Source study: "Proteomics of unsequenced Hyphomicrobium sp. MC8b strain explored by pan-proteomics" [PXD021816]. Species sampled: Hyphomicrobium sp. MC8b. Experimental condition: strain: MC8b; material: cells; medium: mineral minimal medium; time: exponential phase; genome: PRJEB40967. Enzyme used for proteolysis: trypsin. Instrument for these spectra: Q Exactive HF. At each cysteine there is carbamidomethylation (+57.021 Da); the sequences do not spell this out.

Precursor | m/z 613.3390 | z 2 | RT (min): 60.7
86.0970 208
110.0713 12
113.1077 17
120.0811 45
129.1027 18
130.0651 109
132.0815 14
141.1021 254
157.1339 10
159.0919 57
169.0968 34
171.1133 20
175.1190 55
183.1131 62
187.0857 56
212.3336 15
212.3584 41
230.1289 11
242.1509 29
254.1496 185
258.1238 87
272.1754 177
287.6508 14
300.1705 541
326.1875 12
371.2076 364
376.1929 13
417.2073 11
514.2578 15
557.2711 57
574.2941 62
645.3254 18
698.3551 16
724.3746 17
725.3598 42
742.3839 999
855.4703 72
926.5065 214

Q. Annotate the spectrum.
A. y_1 +R = 175.1190, y_4 +GGS = 376.1929, y_6 +PT = 574.2941, y_6++ = 287.6508, y_7 +A = 645.3254, y_8 +P = 742.3839, y_9 +I = 855.4703, y_10 +A = 926.5065, b_2 +IW = 300.1705, b_3 +A = 371.2076, y_6-NH3 = 557.2711, y_8-H2O = 724.3746, y_8-NH3 = 725.3598, a_2 = 272.1754, PA-CO internal = 141.1021, PA internal = 169.0968, WA-CO internal = 230.1289, WA internal = 258.1238, imm(L/I) = 86.0970, imm(W) = 159.0919

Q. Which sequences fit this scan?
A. IWAIPAPTGGSR
Probability correct: 99%

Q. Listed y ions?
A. y1, y4, y6, y7, y8, y9 and y10.

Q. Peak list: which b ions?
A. b2 and b3.

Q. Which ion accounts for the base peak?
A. The ion observed at m/z 742.3839 is y_8. It represents the last 8 residues (PAPTGGSR), charge 1+.